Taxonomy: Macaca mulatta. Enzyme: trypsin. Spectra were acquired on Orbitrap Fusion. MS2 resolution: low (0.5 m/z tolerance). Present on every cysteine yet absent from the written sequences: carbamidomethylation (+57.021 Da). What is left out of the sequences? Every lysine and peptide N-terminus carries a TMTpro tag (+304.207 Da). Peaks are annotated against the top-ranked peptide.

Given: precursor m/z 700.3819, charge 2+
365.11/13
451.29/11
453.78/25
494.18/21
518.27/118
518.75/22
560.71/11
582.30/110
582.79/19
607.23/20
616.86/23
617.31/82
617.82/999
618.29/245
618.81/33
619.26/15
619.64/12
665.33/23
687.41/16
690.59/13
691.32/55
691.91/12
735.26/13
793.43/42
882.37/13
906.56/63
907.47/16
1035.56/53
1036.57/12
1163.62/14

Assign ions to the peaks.
365.11 y3, 494.18 y4, 518.27 b2, 665.33 b3, 793.43 b4, 906.56 b5, 1035.56 b6, 1163.62 b7, 691.32 p-H2O++, 907.47 b5 M+1, 1036.57 b6 M+1

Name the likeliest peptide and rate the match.
NVFQLEQAF
Est. probability: 99%

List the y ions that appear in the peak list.
y3 and y4.